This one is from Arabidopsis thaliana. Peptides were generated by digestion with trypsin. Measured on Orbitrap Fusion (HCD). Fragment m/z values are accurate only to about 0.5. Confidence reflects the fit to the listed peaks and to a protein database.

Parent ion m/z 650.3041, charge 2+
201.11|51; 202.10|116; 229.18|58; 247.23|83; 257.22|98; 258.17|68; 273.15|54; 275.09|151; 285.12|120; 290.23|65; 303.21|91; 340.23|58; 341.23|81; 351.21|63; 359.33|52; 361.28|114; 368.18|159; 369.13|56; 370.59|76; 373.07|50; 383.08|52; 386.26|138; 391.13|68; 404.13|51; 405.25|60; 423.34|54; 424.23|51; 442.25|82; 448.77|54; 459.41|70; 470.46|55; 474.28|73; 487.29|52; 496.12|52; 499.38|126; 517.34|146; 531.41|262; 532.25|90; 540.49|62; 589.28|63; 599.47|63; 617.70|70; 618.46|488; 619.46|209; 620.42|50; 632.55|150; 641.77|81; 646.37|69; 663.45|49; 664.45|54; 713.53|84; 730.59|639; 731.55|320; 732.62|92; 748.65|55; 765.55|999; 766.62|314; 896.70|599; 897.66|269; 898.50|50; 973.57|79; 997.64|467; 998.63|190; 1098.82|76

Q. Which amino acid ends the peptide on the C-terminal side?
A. Arginine, written R.

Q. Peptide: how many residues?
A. It contains 13 residues.

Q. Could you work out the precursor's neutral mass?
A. Evaluating 2 × (m/z − 1.00728) gives 1298.594 Da.

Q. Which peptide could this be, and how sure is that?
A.
1. SGGTTMFSGIADR: confident

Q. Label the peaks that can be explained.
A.
ion	m/z
b_3	202.10
y_2-NH3	273.15
b_4-H2O	285.12
y_2	290.23
b_4	303.21
y_3	361.28
b_5-H2O	386.26
y_4	474.28
y_9^2	499.38
b_6-H2O	517.34
y_5	531.41
y_5 M+1	532.25
y_6	618.46
y_6 M+1	619.46
b_7-H2O	664.45
y_7	765.55
y_7 M+1	766.62
y_8	896.70
y_8 M+1	897.66
y_9	997.64
y_9 M+1	998.63

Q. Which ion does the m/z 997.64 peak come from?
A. m/z 997.64 = y_9; the last 9 residues (TMFSGIADR), charge 1+.